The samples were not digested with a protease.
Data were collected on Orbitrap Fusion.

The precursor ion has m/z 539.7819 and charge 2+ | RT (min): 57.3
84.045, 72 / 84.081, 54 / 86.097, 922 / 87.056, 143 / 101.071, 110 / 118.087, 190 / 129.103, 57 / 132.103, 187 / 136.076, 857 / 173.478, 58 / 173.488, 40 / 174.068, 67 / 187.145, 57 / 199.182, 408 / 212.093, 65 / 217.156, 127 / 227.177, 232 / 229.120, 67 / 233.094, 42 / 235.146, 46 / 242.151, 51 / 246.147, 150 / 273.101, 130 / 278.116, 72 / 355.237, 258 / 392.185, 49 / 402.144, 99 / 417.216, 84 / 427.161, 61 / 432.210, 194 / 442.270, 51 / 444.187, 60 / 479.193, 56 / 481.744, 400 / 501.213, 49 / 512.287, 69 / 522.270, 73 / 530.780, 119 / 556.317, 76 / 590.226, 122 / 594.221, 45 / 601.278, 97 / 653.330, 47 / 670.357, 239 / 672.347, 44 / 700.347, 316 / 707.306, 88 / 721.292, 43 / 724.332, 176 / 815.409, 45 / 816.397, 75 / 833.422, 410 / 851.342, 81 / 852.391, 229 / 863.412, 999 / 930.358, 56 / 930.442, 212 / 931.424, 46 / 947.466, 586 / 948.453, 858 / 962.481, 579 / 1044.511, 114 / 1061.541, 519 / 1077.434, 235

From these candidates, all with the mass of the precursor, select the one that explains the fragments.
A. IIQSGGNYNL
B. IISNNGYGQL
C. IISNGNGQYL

A, that is, IIQSGGNYNL. Matches (b and y ions) = 11 for A, 4 for B and 4 for C.

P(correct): 0.99
Fragment annotation: {"84.045": "imm. Q-NH3", "86.097": "imm. L/I", "87.056": "imm. N", "101.071": "imm. Q", "132.103": "y1", "136.076": "imm. Y", "199.182": "a2", "227.177": "b2", "229.120": "y2-NH3", "242.151": "internal IQ", "246.147": "y2", "278.116": "internal NY", "355.237": "b3", "392.185": "y3-NH3", "442.270": "b4", "530.780": "p-H2O++", "556.317": "b6", "653.330": "b7-NH3", "670.357": "b7", "707.306": "y7-NH3", "724.332": "y7", "815.409": "b8-H2O", "816.397": "b8-NH3", "833.422": "b8", "852.391": "y8", "930.442": "b9-NH3", "947.466": "b9", "948.453": "y9-NH3"}